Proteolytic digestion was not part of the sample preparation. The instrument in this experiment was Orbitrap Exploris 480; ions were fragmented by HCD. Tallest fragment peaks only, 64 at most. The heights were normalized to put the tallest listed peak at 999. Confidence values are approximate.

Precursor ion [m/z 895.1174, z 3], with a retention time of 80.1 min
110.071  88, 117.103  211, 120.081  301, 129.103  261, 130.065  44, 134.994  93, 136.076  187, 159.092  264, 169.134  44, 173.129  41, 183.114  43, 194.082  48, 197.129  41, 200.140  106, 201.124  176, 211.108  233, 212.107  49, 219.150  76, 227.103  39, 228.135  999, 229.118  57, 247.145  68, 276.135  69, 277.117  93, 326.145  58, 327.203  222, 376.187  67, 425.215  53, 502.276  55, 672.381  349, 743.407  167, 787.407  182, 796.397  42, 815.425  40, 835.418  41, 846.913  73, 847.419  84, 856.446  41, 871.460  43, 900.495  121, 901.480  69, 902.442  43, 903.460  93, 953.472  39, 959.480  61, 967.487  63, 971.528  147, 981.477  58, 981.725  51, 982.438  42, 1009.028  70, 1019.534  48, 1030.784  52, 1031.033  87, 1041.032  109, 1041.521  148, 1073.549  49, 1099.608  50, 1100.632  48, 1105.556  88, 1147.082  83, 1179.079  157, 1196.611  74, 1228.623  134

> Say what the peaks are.
502.276: y4, 672.381: y6 +GL, 787.407: y7 +D, 900.495: y8 +I, 971.528: y9 +A, 796.397: y14²⁺, 846.913: y15²⁺ +T, 903.460: y16²⁺ +L, 967.487: y17²⁺ +Q, 1041.032: y18²⁺ +F, 1105.556: y19²⁺ +E, 1179.079: y20²⁺ +F, 1228.623: y21²⁺ +V, 228.135: b2 +VQ, 327.203: b3 +V, 871.460: y16-CH4SO²⁺, 1009.028: y18-CH4SO²⁺, 1073.549: y19-CH4SO²⁺, 1147.082: y20-CH4SO²⁺, 1196.611: y21-CH4SO²⁺, 211.108: b2-NH3, 200.140: a2, 201.124: int ID-CO, 219.150: int VF-CO, 229.118: int ID, 247.145: int VF, 276.135: int FQ, 277.117: int FE, 376.187: int VFE, 120.081: imm(F), 847.419: y15²⁺+i

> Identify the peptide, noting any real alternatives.
VQVFEFQLTSEEM[Oxidation]KAIDGLNRNV (prob. 0.99)

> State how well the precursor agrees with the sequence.
Theory gives m/z 895.1180; the error is then -0.7 ppm.

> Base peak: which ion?
m/z 228.135 is assigned as b2, that is, the first 2 residues (VQ), charge 1+.

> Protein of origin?
Aldo-keto reductase family 1 member C1 (AKR1C1, Q04828, Homo sapiens), residues 281 to 303 (not unique: other genes encoding it, 1).